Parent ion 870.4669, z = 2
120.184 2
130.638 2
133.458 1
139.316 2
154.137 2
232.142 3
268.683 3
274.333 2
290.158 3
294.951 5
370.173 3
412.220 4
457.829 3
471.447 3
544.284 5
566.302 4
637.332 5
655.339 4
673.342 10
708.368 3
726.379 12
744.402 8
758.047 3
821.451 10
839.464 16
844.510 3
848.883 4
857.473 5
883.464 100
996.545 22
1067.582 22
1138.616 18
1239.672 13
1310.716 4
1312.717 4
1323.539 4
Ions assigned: y2 (232.14) | b5-H2O (412.22) | y6 (544.28) | b8-H2O (655.34) | b8 (673.34) | b9-H2O (726.38) | b9 (744.40) | b10-H2O (839.46) | b10 (857.47) | y9 (883.46) | y10 (996.55) | y11 (1067.58) | y12 (1138.62) | y13 (1239.67) | b15 (1310.72)
Leading candidate: LSGATATAALPLEGGPTGR (strong, 90%)
Calculated monoisotopic mass: 1738.9214 Da
Bonds covered: 8 of 18
Stretches of unproven order: L1-A6, P11-E13, P16-T17, G18-R19

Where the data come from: The material is from Homo sapiens. Peptides were fragmented with HCD.